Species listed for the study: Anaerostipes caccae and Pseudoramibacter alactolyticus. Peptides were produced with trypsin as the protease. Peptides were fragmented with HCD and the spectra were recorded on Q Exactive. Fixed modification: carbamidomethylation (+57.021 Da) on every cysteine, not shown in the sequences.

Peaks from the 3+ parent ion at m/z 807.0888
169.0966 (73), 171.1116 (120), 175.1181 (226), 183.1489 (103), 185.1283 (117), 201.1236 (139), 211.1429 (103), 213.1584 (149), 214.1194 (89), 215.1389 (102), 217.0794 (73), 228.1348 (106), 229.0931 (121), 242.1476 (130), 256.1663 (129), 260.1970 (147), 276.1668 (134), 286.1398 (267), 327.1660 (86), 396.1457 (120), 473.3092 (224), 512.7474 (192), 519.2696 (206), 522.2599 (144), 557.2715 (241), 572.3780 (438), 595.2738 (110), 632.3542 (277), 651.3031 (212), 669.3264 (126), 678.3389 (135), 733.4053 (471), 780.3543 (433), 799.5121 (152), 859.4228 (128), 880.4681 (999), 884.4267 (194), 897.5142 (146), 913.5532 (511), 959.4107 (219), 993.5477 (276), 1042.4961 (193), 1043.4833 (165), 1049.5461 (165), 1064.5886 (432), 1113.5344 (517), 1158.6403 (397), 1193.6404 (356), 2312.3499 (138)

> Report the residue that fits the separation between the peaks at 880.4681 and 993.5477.
The spacing comes out at 113.0796. That corresponds to leucine or isoleucine (L/I), residue mass 113.0841.

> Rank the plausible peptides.
SM(ox)TGHLLGATGAIEAIFTLCALR - 0.98

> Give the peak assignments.
175.12 y1 | 519.27 y4 | 632.35 y5 | 733.41 y6 | 880.47 y7 | 993.55 y8 | 1064.59 y9 | 1193.64 y10 | 884.43 b9 | 1042.50 b11 | 1113.53 b12 | 557.27 b12++ | 678.34 b14++ | 512.75 b11-H2O++ | 669.33 b14-H2O++ | 171.11 int LG | 185.13 int AI | 215.14 int TL | 242.15 int LGA

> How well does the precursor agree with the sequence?
The error is +1.9 ppm, given a calculated m/z of 807.0873.

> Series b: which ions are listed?
b9, b11, b12 and b14.

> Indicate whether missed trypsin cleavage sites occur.
No site was missed.

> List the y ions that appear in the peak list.
y1, y4, y5, y6, y7, y8, y9 and y10.